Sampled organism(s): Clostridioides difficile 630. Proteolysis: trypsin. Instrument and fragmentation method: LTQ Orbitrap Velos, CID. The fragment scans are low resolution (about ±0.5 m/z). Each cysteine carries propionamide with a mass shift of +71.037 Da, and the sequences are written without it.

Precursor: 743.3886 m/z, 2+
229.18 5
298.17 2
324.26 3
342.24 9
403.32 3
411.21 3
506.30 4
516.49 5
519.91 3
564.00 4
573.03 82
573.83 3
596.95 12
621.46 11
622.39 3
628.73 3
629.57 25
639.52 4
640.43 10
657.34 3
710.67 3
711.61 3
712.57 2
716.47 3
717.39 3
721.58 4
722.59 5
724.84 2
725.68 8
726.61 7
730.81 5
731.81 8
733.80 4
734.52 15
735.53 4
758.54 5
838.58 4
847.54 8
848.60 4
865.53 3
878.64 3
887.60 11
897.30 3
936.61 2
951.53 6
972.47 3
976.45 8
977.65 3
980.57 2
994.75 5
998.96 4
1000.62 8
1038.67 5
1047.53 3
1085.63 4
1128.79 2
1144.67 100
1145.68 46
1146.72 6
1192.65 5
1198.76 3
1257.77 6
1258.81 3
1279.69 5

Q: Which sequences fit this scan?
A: EVIPAELLDEETK - 0.99

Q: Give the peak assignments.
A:
m/z 229.18: b2
m/z 324.26: b3-H2O
m/z 342.24: b3
m/z 506.30: y4
m/z 573.03: y10^2+
m/z 621.46: y5 or b6-H2O
m/z 629.57: y11^2+
m/z 639.52: b6
m/z 716.47: y6-H2O
m/z 717.39: y6-NH3
m/z 847.54: y7
m/z 848.60: y7 iso1
m/z 865.53: b8
m/z 976.45: y8
m/z 980.57: b9
m/z 1047.53: y9
m/z 1144.67: y10
m/z 1145.68: y10 iso1
m/z 1257.77: y11
m/z 1258.81: y11 iso1